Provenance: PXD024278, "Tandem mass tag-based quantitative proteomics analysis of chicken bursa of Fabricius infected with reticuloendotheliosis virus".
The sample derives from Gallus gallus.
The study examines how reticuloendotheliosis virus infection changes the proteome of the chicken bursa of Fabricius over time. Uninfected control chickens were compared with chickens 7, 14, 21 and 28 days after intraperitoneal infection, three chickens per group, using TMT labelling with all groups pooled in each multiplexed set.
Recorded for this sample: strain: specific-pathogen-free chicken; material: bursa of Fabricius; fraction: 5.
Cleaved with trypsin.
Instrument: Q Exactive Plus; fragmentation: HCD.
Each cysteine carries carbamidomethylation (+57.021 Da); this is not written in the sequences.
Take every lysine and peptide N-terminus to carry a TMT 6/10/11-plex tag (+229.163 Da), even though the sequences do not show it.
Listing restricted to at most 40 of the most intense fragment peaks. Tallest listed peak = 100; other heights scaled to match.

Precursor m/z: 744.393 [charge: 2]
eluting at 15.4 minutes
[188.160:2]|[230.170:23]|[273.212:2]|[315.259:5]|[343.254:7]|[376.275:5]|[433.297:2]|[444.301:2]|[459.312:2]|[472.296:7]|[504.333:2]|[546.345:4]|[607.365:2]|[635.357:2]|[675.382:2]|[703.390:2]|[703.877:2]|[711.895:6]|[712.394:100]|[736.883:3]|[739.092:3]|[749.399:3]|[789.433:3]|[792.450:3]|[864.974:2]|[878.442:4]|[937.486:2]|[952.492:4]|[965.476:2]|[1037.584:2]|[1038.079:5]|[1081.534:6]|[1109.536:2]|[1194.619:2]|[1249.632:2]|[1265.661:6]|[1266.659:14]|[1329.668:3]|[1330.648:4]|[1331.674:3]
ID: IEYNESM(+15.99)K (99%)
PTMs: oxidation on M7
Elemental formula: C59[13C]8H108N12[15N]2O21S
Share of listed intensity explained: 72%
Cleavages seen: 7 of 7
Neutral mass: 1486.771 Da
Order not shown by the fragments: none
Interpreted peaks:
m/z 376.275: y1
m/z 343.254: b1
m/z 472.296: b2
m/z 635.357: b3
m/z 749.399: b4
m/z 878.442: b5
m/z 965.476: b6
m/z 459.312: y2-CH4SO
m/z 546.345: y3-CH4SO
m/z 675.382: y4-CH4SO
m/z 789.433: y5-CH4SO
m/z 952.492: y6-CH4SO
m/z 1081.534: y7-CH4SO
m/z 315.259: a1
m/z 444.301: a2
m/z 607.365: a3
m/z 937.486: a6
m/z 712.394: p-CH4SO++
m/z 230.170: intact tag